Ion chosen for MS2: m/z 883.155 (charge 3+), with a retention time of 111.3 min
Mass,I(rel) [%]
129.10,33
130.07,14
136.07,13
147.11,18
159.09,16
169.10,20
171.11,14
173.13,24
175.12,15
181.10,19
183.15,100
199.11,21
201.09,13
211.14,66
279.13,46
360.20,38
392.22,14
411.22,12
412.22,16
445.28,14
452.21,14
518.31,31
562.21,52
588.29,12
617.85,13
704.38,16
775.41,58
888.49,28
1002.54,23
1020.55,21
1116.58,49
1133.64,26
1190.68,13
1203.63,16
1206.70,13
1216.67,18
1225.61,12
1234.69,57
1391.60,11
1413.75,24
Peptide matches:
1) PIEAVRPAWLTPTVNNIAADLMVR (prob. 0.99)
Monoisotopic mass: 2646.4316 Da
Share of listed intensity explained: 65%
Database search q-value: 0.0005
Source protein: Glycerol-3-phosphate acyltransferase (plsB, P58130)
Position in protein: 492-515
Assignments: 159.09 Imm-W | 169.10 internal-PA | 171.11 internal-AV | 175.12 y1 | 181.10 internal-TP-H2O | 183.15 a2 | 199.11 internal-TP | 201.09 internal-EA | 211.14 b2 | 411.22 b4 | 412.22 internal-PTVN | 518.31 y4 | 617.85 b11^2+ | 704.38 y6 | 775.41 y7 | 888.49 y8 | 1002.54 y9 | 1020.55 b9 | 1116.58 y10 | 1133.64 b10 | 1206.70 a11 | 1234.69 b11 | 1413.75 y13

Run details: Conditions of this sample: material: cell-free expression reaction (PURE system); time: 16 h at 37 °C; extract: tryptic digest. The proteins were cleaved with trypsin. The spectra were recorded on Q Exactive.